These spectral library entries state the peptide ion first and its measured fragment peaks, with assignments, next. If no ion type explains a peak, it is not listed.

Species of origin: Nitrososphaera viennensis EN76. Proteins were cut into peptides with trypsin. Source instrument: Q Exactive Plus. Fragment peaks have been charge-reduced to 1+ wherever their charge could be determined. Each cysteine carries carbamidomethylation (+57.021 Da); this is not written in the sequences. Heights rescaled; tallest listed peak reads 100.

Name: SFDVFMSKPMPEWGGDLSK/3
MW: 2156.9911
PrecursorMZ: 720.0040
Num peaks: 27
159.092 2 Imm-W
187.108 14 DV-CO internal
199.108 3 PE-CO internal
201.104 5 PM-CO internal
207.113 100 a2
215.102 4 DV internal
216.135 41 y2-H2O
227.100 2 PE internal
229.100 6 PM internal
234.145 6 y2
235.108 40 b2
263.103 7 FD internal
347.176 3 MSK internal
347.226 5 y3
350.135 77 b3
362.171 16 FDV internal
421.206 4 a4
449.203 4 b4
494.743 5 y9(2+)
576.295 20 y6
608.788 4 y11(2+)
642.254 3 PEWGGD internal
664.317 3 y12-NH3(2+)
762.377 19 y7
988.476 44 y9
1216.565 79 y11
1709.802 12 y15
Chance of being right: 99%

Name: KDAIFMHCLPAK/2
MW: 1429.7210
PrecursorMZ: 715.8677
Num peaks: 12
129.102 89 y1-H2O
130.086 17 y1-NH3
147.113 41 y1
244.129 10 b2
315.168 16 b3
315.202 100 y3
411.179 16 HCL internal
725.369 23 y6
856.408 29 y7
1003.468 55 b8
1116.542 14 b9
1187.588 14 y10
Chance of being right: 99%

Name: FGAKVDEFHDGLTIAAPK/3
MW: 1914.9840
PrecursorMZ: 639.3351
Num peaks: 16
147.113 21 y1
205.098 14 b2
226.156 22 y2-H2O
244.166 100 y2
315.203 5 y3
499.323 3 y5
503.296 3 b5
600.367 4 y6
618.317 5 b6
700.341 8 b13-H2O(2+)
700.836 8 b13-NH3(2+)
756.881 4 y14(2+)
765.885 3 b14(2+)
885.503 14 y9
894.434 7 b8
1146.522 10 b10
Chance of being right: 99%

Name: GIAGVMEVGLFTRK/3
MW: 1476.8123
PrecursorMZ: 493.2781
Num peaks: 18
104.053 3 Imm-M
120.081 7 Imm-F
129.102 11 y1-H2O
143.118 100 a2
171.113 24 b2
228.135 15 AGV internal
233.096 2 ME-CO internal
261.090 8 ME internal
360.156 2 VME internal
540.796 3 y9(2+)
551.328 4 y4
618.848 3 y11(2+)
664.422 2 y5
721.436 34 y6
820.503 14 y7
949.545 15 y8
1080.574 8 y9
1307.702 5 y12
Chance of being right: 99%

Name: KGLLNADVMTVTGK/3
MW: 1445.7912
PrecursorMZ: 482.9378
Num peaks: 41
104.053 48 Imm-M
129.102 35 y1-H2O
130.086 10 y1-NH3
141.066 4 TG-H2O internal
147.113 15 y1
159.077 3 TG internal
173.128 15 TV-CO internal
186.087 5 NA internal
186.124 5 b2
187.072 5 AD internal
187.107 6 y2-NH3
201.124 13 TV internal
204.135 36 y2
205.101 2 MT-CO internal
215.084 2 MT-H2O internal
233.095 6 MT internal
263.672 4 b5(2+)
281.199 2 b3-H2O
287.172 3 y3-H2O
299.210 4 b3
301.115 2 NAD internal
305.182 83 y3
359.195 3 TVTG internal
384.295 3 a4
404.251 21 y4
412.292 26 b4
487.285 3 y5-H2O
505.298 73 y5
509.311 20 b5-NH3
526.334 16 b5
597.370 16 b6
618.327 8 y6-H2O
636.339 70 y6
695.376 9 b7-NH3
712.399 100 b7
717.392 2 y7-H2O
735.405 15 y7
783.470 4 a8
794.442 4 b8-NH3
811.468 37 b8
850.427 4 y8
Chance of being right: 99%